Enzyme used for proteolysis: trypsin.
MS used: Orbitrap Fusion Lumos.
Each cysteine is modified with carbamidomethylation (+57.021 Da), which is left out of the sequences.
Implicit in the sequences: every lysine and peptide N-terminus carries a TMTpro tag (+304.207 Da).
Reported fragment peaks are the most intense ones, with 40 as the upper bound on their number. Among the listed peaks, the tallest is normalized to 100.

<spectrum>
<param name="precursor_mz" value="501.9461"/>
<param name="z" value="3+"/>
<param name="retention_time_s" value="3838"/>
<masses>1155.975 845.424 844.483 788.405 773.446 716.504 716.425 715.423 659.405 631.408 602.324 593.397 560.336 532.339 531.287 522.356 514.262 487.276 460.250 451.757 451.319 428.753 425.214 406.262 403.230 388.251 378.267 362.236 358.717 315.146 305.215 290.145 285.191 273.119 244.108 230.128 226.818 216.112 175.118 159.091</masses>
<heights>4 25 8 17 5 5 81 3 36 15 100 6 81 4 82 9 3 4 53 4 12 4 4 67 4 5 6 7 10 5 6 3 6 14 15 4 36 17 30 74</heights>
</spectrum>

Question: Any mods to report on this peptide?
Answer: No modification to report.

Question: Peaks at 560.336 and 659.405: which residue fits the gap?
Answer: Gap: 99.069 | Match: valine (V) | Residue mass: 99.068

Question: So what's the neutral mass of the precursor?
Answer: A neutral mass of 1502.816 Da follows from (m/z − 1.00728) × 3.

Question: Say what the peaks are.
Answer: 159.091 (imm W), 175.118 (y1), 216.112 (int(GW-CO)), 244.108 (int(GW)), 273.119 (y2-NH3), 290.145 (y2), 305.215 (intact tag), 315.146 (int(GWA)), 378.267 (a1), 403.230 (y3), 406.262 (b1), 460.250 (y4), 514.262 (y5-NH3), 531.287 (y5), 532.339 (a3), 560.336 (b3), 602.324 (y6), 631.408 (a4), 659.405 (b4), 716.425 (b5), 788.405 (y7), 845.424 (y8)

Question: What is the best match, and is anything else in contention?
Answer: {"TPGVGWAAGIDR": "confident, 99%"}

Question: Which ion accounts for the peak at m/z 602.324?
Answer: m/z 602.324, ion y6, the last 6 residues (AAGIDR), charge 1+.